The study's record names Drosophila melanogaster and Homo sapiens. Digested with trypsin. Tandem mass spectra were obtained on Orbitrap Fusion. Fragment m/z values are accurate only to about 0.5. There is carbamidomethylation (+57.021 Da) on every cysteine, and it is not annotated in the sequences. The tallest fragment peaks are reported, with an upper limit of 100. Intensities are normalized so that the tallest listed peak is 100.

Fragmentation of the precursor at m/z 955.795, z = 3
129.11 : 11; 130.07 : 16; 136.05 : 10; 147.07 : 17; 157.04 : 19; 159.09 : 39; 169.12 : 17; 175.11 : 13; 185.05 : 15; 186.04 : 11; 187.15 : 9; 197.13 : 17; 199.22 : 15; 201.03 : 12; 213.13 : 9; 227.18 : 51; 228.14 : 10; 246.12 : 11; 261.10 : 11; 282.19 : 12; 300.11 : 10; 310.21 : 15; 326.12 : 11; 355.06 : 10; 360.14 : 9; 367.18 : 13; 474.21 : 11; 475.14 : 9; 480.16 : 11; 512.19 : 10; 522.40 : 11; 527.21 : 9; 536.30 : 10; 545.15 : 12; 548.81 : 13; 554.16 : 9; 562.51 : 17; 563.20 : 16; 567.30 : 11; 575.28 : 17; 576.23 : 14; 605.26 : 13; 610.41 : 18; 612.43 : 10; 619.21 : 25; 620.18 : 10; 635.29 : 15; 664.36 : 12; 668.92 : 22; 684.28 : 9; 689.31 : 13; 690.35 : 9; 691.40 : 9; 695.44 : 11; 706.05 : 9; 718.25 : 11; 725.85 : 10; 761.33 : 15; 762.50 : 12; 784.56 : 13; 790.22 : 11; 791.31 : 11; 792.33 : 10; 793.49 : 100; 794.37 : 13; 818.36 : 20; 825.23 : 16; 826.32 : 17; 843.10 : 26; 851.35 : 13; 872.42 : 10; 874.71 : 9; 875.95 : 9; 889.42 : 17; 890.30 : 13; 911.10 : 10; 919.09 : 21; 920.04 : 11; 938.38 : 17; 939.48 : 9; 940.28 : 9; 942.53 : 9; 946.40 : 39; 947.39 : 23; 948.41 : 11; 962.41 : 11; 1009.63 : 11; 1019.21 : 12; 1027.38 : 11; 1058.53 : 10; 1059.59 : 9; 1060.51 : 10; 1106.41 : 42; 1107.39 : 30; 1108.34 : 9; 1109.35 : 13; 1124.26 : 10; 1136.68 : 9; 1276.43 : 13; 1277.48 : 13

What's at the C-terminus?
Lysine, i.e. K.

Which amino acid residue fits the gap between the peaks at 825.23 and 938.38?
The interval measures 113.15 and matches leucine or isoleucine (L/I), residue mass 113.08.

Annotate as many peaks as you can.
136.05: imm(Y)
147.07: y1
157.04: a2
159.09: imm(W)
185.05: b2
246.12: y2
474.21: y4
575.28: y5
619.21: b11 2+
668.92: b12 2+
761.33: y7
818.36: y8
825.23: b8
872.42: y9-NH3
889.42: y9
938.38: b9
939.48: b9 iso1
946.40: y10
947.39: y10 iso1
1106.41: y11

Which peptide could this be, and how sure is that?
SPPGKDDQLWLVMEYCGAGSVTDLVK - firm, 99%

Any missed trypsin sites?
1, on the C-terminal side of K5.

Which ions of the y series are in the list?
y1, y2, y4, y5, y7, y8, y9, y10 and y11.

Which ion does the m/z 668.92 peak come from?
What appears at m/z 668.92 is b12 2+, namely the first 12 residues (SPPGKDDQLWLV), charge 2+.